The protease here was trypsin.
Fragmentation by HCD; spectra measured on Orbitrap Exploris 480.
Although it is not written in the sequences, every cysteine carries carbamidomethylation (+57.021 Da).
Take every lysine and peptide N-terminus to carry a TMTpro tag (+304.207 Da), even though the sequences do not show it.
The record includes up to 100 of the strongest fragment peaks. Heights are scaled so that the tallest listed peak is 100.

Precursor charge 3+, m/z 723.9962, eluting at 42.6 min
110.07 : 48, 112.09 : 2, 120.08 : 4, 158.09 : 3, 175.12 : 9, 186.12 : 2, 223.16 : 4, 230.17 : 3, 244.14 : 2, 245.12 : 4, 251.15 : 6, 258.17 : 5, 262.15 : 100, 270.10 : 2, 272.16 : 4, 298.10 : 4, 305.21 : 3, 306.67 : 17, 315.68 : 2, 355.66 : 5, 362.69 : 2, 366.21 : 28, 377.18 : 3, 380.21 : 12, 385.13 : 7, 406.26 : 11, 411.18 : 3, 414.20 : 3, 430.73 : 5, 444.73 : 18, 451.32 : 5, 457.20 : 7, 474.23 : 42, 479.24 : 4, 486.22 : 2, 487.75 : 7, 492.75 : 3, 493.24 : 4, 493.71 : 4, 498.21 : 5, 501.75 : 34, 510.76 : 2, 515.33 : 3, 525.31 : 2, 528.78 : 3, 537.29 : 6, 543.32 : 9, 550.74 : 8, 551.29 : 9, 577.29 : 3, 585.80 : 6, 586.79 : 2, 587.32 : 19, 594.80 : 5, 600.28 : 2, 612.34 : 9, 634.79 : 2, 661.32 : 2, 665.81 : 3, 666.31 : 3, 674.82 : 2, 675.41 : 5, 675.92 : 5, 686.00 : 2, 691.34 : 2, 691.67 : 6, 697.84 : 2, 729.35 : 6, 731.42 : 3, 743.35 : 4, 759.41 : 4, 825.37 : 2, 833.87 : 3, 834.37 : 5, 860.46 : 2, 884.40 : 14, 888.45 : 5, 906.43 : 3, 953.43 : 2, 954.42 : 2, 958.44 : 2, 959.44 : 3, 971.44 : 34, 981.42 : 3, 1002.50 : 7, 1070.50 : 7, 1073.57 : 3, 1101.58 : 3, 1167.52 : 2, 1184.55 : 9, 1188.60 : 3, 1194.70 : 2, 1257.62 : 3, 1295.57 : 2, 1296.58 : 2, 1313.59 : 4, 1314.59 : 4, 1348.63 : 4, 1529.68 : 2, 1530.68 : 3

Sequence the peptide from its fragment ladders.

The precursor is at m/z 723.9962, its charge is 3+, and its neutral mass is 2168.967 Da.

The y ladder begins at 19.018 (water plus a proton) and is read from the C-terminus:
y1 175.12: +156.10 = R
y2 262.15: +87.03 = S
y3 377.18: +115.03 = D
y4 474.23: +97.05 = P
y5 587.32: +113.09 = L/I
y7 884.40: +297.08 = a mass that would fit C(+57.02) + H
y8 971.44: +87.04 = S
y9 1070.50: +99.06 = V
y10 1184.55: +114.05 = N
y11 1313.59: +129.04 = E
MH+ exceeds the last y ion by 856.38, corresponding to a gap, not read here

Reading from the N-terminal end, the b series starts at a proton (1.007):
b1 406.26: +405.25 = T with the terminal +304.21
b2 543.32: +137.06 = H

b 543.32 plus y 1313.59 differs from the neutral mass plus two protons by 314.07 = a gap, not read here

These singly charged ions give only part of the sequence: TH[gap 314.07]ENVS[gap 297.08]LPDSR. L = Leu or Ile.

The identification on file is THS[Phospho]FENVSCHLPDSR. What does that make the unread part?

Gap 314.07 -> S[Phospho]F (314.067)
Gap 297.08 -> C[Carbamidomethyl]H (297.090)
Its calculated mass is 2168.964 Da, and the precursor gives 2168.967.

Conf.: 99%
Fragment annotation:
H immonium	110.07
R-NH3 immonium	112.09
F immonium	120.08
y1-NH3	158.09
y1	175.12
HL-CO internal	223.16
y2-H2O	244.14
y2-NH3	245.12
HL internal	251.15
y2	262.15
CH-CO internal	270.10
b2^2	272.16
CH internal	298.10
intact tag	305.21
b3-H3PO4^2	306.67
b3^2	355.66
y6^2	362.69
y3	377.18
b4-H3PO4^2	380.21
SCH internal	385.13
b1	406.26
CHL internal	411.18
b5-H3PO4^2	444.73
y4-NH3	457.20
y4	474.23
y8^2	486.22
b5^2	493.71
SCHL internal	498.21
b6-H3PO4^2	501.75
a2	515.33
b2-H2O	525.31
b2	543.32
b6^2	550.74
b7-H3PO4^2	551.29
y5	587.32
b8-H3PO4^2	594.80
b7^2	600.28
b3-H3PO4	612.34
b8-H2O^2	634.79
b9-H3PO4^2	674.82
prec-H3PO4^3	691.34
b10-H3PO4^2	743.35
b4-H3PO4	759.41
y14-H3PO4^2	833.87
y14-H3PO4^2 13C	834.37
y7	884.40
b5-H3PO4	888.45
y8-H2O	953.43
y8	971.44
b6-H3PO4	1002.50
y9	1070.50
y10-NH3	1167.52
y10	1184.55
b8-H3PO4	1188.60
y11-H2O	1295.57
y11-H2O 13C	1296.58
y11	1313.59
y11 13C	1314.59
b9-H3PO4	1348.63
y13-H3PO4	1529.68
y13-H3PO4 13C	1530.68